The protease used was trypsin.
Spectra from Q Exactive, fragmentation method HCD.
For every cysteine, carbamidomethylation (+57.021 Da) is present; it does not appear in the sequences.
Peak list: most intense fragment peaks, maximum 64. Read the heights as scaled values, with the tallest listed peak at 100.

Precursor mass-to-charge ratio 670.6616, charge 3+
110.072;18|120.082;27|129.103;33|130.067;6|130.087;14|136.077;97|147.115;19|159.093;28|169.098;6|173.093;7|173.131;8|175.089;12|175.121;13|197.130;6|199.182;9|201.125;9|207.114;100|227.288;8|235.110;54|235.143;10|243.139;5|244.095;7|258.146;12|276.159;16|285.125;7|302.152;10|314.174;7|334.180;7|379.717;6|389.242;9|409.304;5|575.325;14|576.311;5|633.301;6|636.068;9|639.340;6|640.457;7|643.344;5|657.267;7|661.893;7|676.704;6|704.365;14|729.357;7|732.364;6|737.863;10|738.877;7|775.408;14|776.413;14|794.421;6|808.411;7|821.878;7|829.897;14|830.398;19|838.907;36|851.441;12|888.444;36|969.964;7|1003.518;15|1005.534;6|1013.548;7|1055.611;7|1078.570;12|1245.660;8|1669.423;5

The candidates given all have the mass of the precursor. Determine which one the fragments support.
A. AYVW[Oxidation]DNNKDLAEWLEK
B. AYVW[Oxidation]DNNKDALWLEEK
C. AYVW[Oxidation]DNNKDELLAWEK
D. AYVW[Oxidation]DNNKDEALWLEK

The answer is A. Matched ions (b and y): 14 for A, 11 for B, 10 for C and 12 for D.

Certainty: probable, 90%
Annotated peaks: 207.114 a2, 136.077 imm(Y), 235.110 b2, 888.444 y14²⁺, 838.907 y13²⁺, 129.103 y1-H2O, 159.093 imm(W), 147.115 y1, 830.398 y13-NH3²⁺, 276.159 y2, 1003.518 y8, 575.325 y4, 704.365 y5, 130.087 y1-NH3, 776.413 y6 isotope, 775.408 y6, 829.897 y13-H2O²⁺, 258.146 y2-H2O, 302.152 internal VW[Oxidation], 737.863 y12²⁺, 389.242 y3, 1245.660 y10, 314.174 internal LAE, 334.180 b3, 969.964 y15²⁺, 729.357 y12-NH3²⁺, 130.067 y2-NH3²⁺